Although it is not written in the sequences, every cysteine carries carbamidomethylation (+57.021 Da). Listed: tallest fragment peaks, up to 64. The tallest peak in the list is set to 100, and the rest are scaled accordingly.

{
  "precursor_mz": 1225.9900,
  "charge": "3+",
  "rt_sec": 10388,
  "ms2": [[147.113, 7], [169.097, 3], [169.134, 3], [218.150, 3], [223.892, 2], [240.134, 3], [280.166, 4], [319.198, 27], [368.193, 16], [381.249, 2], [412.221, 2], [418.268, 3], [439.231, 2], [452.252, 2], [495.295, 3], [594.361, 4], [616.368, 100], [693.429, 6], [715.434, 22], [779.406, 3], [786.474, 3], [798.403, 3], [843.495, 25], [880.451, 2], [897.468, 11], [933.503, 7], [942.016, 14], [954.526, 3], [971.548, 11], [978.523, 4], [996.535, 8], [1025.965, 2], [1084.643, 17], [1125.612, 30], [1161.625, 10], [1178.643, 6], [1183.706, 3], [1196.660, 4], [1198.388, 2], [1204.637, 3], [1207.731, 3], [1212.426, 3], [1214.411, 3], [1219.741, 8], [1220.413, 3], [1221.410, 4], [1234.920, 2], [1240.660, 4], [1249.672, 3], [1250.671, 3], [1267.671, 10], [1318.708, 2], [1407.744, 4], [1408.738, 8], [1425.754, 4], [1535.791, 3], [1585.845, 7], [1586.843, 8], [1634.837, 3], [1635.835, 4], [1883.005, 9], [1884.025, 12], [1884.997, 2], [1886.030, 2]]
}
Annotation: 147.113 (y1), 218.150 (y2), 319.198 (y3), 418.268 (y4), 616.368 (y6), 715.434 (y7), 786.474 (y8), 843.495 (y9), 971.548 (y10), 1084.643 (y11), 1183.706 (y12), 1585.845 (y16), 1883.005 (y19), 942.016 (y19(2+)), 1125.612 (y23(2+)), 1204.637 (y25(2+)), 798.403 (b8), 897.468 (b9), 996.535 (b10), 1196.660 (b12), 1267.671 (b13), 1425.754 (b15), 954.526 (y10-17), 933.503 (y19-17(2+)), 880.451 (b9-17), 978.523 (b10-18), 1178.643 (b12-18), 1249.672 (b13-18), 1250.671 (b13-17), 1407.744 (b15-18), 1408.738 (b15-17), 169.097 (AP internal), 240.134 (APA internal), 368.193 (PAAQ internal), 381.249 (PVIA internal), 412.221 (PTVN internal), 495.295 (PVIAN internal), 594.361 (PVIANV internal), 1586.843 (y16 isotope), 1884.025 (y19 isotope)
Candidates:
1. DSTPVIANVVSLASAPAAQPTVNSNSVLQGAVPTVTAK at M+1 - fairly confident
Elemental formula: C159H268N44O55; Theoretical neutral mass: 3673.9527 Da; Cleavages seen: 19 of 37; Taxon: Homo sapiens; Observed mass: 3674.948 Da (M+1 peak); Order not fixed by the main ion series: D1-N8, S11-L12, S14-A15, P16-Q19, P20-V22, N23-S26, P33-T34

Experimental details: This one is from Homo sapiens. Digestion of the proteins employed trypsin. Fragmentation | HCD.